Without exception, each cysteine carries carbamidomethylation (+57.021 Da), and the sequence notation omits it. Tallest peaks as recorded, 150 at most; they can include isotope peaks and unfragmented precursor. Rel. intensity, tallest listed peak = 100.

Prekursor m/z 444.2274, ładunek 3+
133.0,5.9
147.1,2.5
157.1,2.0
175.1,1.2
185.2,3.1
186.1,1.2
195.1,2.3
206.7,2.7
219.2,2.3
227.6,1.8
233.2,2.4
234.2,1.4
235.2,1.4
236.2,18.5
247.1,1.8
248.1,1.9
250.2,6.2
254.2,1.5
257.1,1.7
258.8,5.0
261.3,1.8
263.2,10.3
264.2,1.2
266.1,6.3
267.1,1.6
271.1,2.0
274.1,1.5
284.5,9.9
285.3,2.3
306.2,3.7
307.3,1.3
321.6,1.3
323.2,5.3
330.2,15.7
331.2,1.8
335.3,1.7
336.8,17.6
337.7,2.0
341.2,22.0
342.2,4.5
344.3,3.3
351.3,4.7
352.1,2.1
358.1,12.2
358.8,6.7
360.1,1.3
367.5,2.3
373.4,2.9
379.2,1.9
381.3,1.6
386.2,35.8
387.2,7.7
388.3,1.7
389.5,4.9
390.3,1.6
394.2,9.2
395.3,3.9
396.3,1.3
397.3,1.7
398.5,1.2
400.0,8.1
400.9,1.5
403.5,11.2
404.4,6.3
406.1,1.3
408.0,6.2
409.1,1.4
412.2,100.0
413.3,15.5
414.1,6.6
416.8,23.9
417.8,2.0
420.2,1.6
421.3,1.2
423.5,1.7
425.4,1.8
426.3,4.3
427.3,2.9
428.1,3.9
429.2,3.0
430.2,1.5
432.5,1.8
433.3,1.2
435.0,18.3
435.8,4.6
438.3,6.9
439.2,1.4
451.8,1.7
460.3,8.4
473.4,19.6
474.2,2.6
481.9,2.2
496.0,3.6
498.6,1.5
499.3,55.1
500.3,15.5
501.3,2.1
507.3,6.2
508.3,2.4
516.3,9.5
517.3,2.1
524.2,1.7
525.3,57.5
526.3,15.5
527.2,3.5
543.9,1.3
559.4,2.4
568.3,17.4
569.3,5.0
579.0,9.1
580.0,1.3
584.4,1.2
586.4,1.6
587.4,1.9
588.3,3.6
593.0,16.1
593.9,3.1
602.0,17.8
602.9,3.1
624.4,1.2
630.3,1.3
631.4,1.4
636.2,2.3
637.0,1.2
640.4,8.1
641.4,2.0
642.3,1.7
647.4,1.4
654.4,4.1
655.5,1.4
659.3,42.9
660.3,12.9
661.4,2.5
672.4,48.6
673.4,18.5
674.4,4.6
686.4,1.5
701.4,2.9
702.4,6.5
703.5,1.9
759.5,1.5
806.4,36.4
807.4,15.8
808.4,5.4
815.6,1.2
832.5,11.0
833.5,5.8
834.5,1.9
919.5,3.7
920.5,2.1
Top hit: RNDICFLAGHK
Probability correct: 99%
Could also be: -
Formula: C57H91N19O16S
Intensity explained: 62%
Bonds covered: 7 of 10
Protein: Kazal-like domain-containing protein (CHLRE_14g632450v5, A0A2K3CYT0)
Location: 984-994
Organism: Chlamydomonas reinhardtii
Observed mass: 1329.660 Da
Order taken from the database: R1-D3, G9-H10
Peak assignments:
ion	m/z
y1	147.1
y5^2+	263.2
y3-H2O	323.2
b5^2+	330.2
y6^2+	336.8
y3	341.2
a3	358.1
b3	386.2
b3 13C	387.2
y4-H2O	394.2
y4	412.2
y4 13C	413.3
y7^2+	416.8
b7^2+	460.3
y8^2+	473.4
b4	499.3
b4 13C	500.3
y5	525.3
y5 13C	526.3
y10-H2O^2+	579.0
b10^2+	593.0
b5	659.3
b5 13C	660.3
y6	672.4
y6 13C	673.4
b6	806.4
b6 13C	807.4
y7	832.5
y7 13C	833.5
b7	919.5
b7 13C	920.5

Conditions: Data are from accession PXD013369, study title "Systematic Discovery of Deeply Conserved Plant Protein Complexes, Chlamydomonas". Origin (species): Chlamydomonas reinhardtii. The sample: run type: fraction series; strain: UTEX 2337 (cell wall-less); material: whole cells; extract: nuclear extract (CelLytic PN kit); method: size exclusion fractionation (BioSep-SEC-s4000), Orbitrap Fusion; fraction: 27. Proteins were cut into peptides with trypsin. Low-resolution MS/MS; allow 0.5 m/z on fragment masses.